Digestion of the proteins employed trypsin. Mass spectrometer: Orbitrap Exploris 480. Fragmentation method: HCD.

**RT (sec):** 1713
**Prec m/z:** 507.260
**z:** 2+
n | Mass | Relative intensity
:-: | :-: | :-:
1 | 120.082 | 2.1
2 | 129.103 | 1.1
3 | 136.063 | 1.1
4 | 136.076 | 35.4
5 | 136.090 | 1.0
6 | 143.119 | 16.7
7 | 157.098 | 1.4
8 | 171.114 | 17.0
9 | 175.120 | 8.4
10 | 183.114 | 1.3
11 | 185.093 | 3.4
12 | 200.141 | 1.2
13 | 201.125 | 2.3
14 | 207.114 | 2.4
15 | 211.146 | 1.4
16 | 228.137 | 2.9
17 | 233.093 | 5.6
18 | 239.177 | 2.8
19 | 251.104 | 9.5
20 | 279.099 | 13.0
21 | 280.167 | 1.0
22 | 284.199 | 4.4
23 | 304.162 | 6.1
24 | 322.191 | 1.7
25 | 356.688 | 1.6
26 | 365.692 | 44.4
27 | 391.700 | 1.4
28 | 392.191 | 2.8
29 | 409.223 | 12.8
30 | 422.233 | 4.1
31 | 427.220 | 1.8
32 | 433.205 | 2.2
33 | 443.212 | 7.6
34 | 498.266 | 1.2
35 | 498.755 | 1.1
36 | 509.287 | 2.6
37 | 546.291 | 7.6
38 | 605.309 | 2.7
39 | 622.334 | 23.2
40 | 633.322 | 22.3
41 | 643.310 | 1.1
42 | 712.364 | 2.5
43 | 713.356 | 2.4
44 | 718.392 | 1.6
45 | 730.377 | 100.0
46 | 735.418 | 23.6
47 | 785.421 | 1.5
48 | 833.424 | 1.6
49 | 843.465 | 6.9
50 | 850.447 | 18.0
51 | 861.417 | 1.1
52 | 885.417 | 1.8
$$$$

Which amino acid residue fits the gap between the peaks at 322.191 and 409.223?
It works out to 87.032, which fits serine (S) (residue mass 87.032).

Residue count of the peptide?
Peptide length = 8 residues.

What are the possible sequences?
YDLNVSFR
Posterior probability: 0.99

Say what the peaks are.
{"imm(F)": 120.08, "imm(Y)": 136.08, "y(1)": 175.12, "a(2)": 251.10, "b(2)": 279.10, "y(2)": 322.19, "y(3)-NH3": 392.19, "y(3)": 409.22, "y(5)-NH3": 605.31, "y(5)": 622.33, "y(6)-NH3": 718.39, "y(6)": 735.42, "y(7)-NH3": 833.42, "y(7)": 850.45}

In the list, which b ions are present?
b2.

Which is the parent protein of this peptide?
Chaperone protein DnaJ (dnaJ, A0A4P6HJZ5, Solidesulfovibrio carbinolicus), residues 119 to 126.

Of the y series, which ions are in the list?
y1, y2, y3, y5, y6 and y7.

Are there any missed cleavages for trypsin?
Missed sites: 0.